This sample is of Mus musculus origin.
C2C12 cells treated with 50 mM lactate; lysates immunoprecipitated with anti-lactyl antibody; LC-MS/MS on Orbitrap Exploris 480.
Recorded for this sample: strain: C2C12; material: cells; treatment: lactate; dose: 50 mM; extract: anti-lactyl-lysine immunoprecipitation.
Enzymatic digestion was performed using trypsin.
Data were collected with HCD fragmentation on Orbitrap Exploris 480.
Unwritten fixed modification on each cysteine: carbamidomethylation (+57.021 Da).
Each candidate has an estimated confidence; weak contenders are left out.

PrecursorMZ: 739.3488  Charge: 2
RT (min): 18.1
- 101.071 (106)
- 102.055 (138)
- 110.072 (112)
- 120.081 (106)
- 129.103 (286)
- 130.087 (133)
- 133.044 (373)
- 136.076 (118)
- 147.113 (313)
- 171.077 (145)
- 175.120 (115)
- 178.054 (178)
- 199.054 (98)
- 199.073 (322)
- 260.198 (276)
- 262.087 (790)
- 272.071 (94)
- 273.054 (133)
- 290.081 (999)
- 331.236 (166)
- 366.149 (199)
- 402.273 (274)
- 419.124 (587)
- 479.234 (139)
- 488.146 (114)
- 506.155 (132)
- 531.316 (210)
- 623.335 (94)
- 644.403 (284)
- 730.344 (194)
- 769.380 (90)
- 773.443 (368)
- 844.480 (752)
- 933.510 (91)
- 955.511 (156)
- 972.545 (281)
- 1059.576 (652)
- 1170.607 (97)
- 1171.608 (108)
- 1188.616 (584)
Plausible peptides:
1) CEESQAELEAALK 99%
Mass error: +4.3 ppm; Share of listed intensity explained: 81%; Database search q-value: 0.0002; Measured neutral mass: 1476.683 Da; Order not shown by the fragments: C1-E2
Ion assignments: {"147.11": "y1 +K", "260.20": "y2 +L", "331.24": "y3 +A", "402.27": "y4 +A", "531.32": "y5 +E", "644.40": "y6 +L", "773.44": "y7 +E", "844.48": "y8 +A", "972.55": "y9 +Q", "1059.58": "y10 +S", "1188.62": "y11 +E", "290.08": "b2 +CE", "419.12": "b3 +E", "506.16": "b4 +S", "129.10": "y1-H2O", "130.09": "y1-NH3", "955.51": "y9-NH3", "1170.61": "y11-H2O", "272.07": "b2-H2O", "488.15": "b4-H2O", "133.04": "a1", "262.09": "a2", "730.34": "precursor-H2O++", "101.07": "imm Q", "102.06": "imm E", "1171.61": "y11-H2O iso1"}